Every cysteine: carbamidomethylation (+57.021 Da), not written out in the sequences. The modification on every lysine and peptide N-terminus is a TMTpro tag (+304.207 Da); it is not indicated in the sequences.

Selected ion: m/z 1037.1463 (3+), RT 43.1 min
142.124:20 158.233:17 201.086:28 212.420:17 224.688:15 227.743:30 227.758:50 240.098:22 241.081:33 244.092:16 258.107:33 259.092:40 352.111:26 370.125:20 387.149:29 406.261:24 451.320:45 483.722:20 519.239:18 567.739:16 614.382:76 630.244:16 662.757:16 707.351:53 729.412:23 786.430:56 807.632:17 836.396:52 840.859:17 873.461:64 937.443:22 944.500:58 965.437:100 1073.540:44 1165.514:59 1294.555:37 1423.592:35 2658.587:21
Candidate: TEGDEEAEEEQEENLEASGDYK
How sure: very strong
Modifications: only the fixed ones; Molecular formula: C116[13C]14H199N27[15N]4O56; Theoretical neutral mass: 3108.4028 Da; Matched intensity: 74%; Backbone bonds with an ion: 14 of 21; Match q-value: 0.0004; Measured neutral mass: 3108.417 Da; Stretches of unproven order: E2-D4, A7-E8, Q11-L15
Fragment ions:
142.124 20 n/a
158.233 17 n/a
201.086 28 int. EA
212.420 17 n/a
224.688 15 n/a
227.743 30 n/a
227.758 50 n/a
240.098 22 int. EQ-H2O
241.081 33 int. EE-H2O
244.092 16 int. EN
258.107 33 int. EQ
259.092 40 int. EE
352.111 26 n/a
370.125 20 n/a
387.149 29 int. EEQ
406.261 24 b1+
451.320 45 y1+
483.722 20 n/a
519.239 18 n/a
567.739 16 n/a
614.382 76 y2+
630.244 16 n/a
662.757 16 n/a
707.351 53 b4+
729.412 23 y3+
786.430 56 y4+
807.632 17 n/a
836.396 52 b5+
840.859 17 n/a
873.461 64 y5+
937.443 22 a6+
944.500 58 y6+
965.437 100 b6+
1073.540 44 y7+
1165.514 59 b8+
1294.555 37 b9+
1423.592 35 b10+
2658.587 21 n/a

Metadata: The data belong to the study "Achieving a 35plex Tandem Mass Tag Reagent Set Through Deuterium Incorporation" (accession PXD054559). The biological material was derived from Homo sapiens. Conditions of this sample: material: cells. The protease here was trypsin. The spectra were recorded with HCD fragmentation.